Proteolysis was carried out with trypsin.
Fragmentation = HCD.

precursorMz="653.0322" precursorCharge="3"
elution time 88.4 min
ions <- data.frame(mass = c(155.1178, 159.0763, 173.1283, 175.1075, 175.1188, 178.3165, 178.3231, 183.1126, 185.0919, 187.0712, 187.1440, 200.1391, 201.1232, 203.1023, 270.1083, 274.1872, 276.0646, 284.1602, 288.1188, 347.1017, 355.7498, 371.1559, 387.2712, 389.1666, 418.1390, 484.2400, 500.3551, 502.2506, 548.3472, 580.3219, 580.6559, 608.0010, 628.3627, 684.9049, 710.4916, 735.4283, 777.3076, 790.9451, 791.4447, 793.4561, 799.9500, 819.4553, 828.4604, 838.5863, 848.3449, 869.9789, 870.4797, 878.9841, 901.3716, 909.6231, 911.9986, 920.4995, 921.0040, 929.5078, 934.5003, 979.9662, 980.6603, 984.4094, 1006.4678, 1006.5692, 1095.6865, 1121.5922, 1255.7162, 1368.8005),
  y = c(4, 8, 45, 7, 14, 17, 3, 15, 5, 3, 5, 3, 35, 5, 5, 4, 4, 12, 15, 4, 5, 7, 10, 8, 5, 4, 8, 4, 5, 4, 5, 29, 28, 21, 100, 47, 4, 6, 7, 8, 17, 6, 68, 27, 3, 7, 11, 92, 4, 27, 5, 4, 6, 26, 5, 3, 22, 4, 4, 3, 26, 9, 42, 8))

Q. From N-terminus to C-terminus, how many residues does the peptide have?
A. 18 amino acid residues.

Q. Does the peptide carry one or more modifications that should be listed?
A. Yes. Mods: carbamidomethylation on C8.

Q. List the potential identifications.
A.
* VTTGETLC[+57.0215]DAAKPIILVR (prob. 99%)

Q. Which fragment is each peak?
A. 175.1188 (y(1)), 274.1872 (y(2)), 387.2712 (y(3)), 500.3551 (y(4)), 710.4916 (y(6)), 355.7498 (y(6)^2), 838.5863 (y(7)), 909.6231 (y(8)), 980.6603 (y(9)), 1095.6865 (y(10)), 548.3472 (y(10)^2), 1255.7162 (y(11)), 628.3627 (y(11)^2), 1368.8005 (y(12)), 684.9049 (y(12)^2), 735.4283 (y(13)^2), 799.9500 (y(14)^2), 828.4604 (y(15)^2), 878.9841 (y(16)^2), 929.5078 (y(17)^2), 201.1232 (b(2)), 790.9451 (y(14)-H2O^2), 819.4553 (y(15)-H2O^2), 869.9789 (y(16)-H2O^2), 920.4995 (y(17)-H2O^2), 183.1126 (b(2)-H2O), 284.1602 (b(3)-H2O), 173.1283 (a(2)), 159.0763 (internal TG), 175.1075 (internal TT-CO), 185.0919 (internal TT-H2O), 187.0712 (internal GE), 200.1391 (internal AK), 203.1023 (internal TT), 270.1083 (internal TGE-H2O), 276.0646 (internal C[+57.0215]D), 288.1188 (internal TGE), 347.1017 (internal C[+57.0215]DA), 389.1666 (internal TTGE), 418.1390 (internal C[+57.0215]DAA), 791.4447 (y(14)-H2O^2 13C), 870.4797 (y(16)-H2O^2 13C), 921.0040 (y(17)-H2O^2 13C)

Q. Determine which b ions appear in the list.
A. b2.

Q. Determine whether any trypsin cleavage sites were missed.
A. None were missed.

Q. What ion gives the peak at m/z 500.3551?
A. Ion y(4) is the peak at m/z 500.3551: the last 4 residues (ILVR), charge 1+.

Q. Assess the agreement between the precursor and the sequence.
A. m/z (calc) = 653.0311; error = +1.7 ppm.